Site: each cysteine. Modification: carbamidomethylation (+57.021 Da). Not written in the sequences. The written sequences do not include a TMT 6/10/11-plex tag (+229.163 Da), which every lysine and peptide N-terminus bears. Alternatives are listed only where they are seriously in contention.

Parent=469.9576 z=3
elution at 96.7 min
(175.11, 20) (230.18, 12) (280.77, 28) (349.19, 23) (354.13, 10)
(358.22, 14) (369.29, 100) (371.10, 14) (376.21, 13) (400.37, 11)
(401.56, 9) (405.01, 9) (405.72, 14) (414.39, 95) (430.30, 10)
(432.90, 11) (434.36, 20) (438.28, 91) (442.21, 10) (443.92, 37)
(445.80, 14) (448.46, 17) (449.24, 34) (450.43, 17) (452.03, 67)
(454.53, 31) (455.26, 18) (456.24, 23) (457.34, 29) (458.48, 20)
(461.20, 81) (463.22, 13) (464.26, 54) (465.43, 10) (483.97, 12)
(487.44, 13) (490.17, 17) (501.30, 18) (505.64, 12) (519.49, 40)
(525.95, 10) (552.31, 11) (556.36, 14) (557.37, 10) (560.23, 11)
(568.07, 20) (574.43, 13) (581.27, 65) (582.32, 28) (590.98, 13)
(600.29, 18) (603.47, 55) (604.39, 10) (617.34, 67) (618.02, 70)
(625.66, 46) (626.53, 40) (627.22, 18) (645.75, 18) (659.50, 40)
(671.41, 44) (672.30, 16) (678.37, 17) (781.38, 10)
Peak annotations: [(175.11, "y1 +R"), (371.10, "y3 +PV"), (581.27, "y5 +PL"), (369.29, "y6 2+ +R"), (525.95, "y9 2+ +VVD"), (358.22, "b1 +Q"), (457.34, "b2 +V"), (556.36, "b3 +V"), (671.41, "b4 +D"), (414.39, "b5 2+ +R"), (519.49, "b7 2+ +PL"), (568.07, "b8 2+ +P"), (617.34, "b9 2+ +V"), (464.26, "precursor-H2O 3+"), (582.32, "y5 M+1"), (672.30, "b4 M+1")]
Rank 1: QVVDRPLPVR
Confidence: very high
Close rivals: -
Calculated mass: 1406.8561 Da
Error: -3.6 ppm
Cleavages seen: 8 of 9

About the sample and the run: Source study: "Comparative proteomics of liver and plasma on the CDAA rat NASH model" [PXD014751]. The sample material stems from Rattus norvegicus. The sample: strain: Han Wistar (RjHan:WI); time: 12 weeks on diet; diet: CDAA and CSAA animals mixed in one TMT plex. Enzyme: trypsin. Recorded with CID fragmentation (instrument: Orbitrap Fusion Lumos). Expect fragment mass errors of up to 0.5 m/z.